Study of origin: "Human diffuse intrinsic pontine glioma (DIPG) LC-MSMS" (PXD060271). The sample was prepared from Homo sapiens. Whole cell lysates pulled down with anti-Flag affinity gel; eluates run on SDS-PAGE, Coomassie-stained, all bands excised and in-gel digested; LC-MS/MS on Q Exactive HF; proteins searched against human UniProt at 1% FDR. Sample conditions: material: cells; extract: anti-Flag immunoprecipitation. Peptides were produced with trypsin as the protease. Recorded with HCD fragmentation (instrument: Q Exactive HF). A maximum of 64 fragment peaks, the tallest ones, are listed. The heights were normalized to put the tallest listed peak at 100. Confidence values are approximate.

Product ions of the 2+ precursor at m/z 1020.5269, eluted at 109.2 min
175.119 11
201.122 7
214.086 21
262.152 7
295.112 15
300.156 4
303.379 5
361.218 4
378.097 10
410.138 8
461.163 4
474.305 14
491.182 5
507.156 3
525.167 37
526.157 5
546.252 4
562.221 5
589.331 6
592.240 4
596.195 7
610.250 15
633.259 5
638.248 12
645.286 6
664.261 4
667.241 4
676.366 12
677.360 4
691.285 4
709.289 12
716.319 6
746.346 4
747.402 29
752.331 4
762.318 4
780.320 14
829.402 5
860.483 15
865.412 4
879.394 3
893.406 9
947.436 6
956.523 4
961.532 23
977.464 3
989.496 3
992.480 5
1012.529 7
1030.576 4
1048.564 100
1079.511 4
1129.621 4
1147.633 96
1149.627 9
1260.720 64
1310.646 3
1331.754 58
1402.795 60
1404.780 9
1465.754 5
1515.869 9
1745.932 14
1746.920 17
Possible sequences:
  FM[Oxidation]DDIAALVSTIASDIVSR: very strong
Mods: oxidation on M2 | Chemical formula: C88H146N22O31S | Monoisotopic mass: 2039.0245 Da | Mass error: +7.2 ppm | Explained intensity: 79% | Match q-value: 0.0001
Ions assigned:
175.119 y1
262.152 y2
361.218 y3
474.305 y4
589.331 y5
676.366 y6
747.402 y7
860.483 y8
961.532 y9
1048.564 y10
1147.633 y11
1260.720 y12
1331.754 y13
1402.795 y14
1515.869 y15
1745.932 y17
295.112 b2
410.138 b3
525.167 b4
638.248 b5
709.289 b6
780.320 b7
893.406 b8
992.480 b9
1079.511 b10
1129.621 y11-H2O
507.156 b4-H2O
645.286 b6-CH4SO
691.285 b6-H2O
762.318 b7-H2O
752.331 a7
865.412 a8
300.156 int(DIA)
378.097 int(M[Oxidation]DD)
491.182 int(M[Oxidation]DDI)